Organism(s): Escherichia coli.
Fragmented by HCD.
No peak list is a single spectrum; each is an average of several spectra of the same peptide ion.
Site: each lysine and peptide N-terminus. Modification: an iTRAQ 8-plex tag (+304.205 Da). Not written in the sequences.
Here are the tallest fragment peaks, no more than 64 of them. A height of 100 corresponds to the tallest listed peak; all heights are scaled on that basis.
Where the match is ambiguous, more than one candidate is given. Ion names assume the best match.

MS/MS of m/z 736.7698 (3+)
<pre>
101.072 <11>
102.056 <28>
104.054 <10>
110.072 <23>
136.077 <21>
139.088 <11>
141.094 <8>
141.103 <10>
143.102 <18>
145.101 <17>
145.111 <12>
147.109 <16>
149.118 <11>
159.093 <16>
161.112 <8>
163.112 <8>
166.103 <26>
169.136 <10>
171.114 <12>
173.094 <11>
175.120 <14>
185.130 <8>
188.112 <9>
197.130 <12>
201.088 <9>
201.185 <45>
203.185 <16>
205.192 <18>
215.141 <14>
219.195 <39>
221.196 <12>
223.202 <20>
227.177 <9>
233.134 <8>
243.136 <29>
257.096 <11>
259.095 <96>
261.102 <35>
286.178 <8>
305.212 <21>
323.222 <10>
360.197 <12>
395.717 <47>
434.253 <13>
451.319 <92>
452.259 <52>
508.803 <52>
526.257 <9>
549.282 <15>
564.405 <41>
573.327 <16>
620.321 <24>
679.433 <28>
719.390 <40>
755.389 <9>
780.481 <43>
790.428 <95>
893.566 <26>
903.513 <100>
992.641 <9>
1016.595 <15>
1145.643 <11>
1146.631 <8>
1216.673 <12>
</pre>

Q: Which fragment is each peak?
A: 451.319 y1+, 564.405 y2+, 679.433 y3+, 780.481 y4+, 893.566 y5+, 992.641 y6+, 434.253 b1+, 549.282 b2+, 620.321 b3+, 719.390 b4+, 790.428 b5+, 903.513 b6+, 1016.595 b7+, 1145.643 b8+, 1216.673 b9+, 102.056 Imm-E, 305.212 intact tag, 1146.631 b8+ 13C

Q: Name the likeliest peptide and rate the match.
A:
- EN[Deamidated]AVALIEAVLTDLK [99%]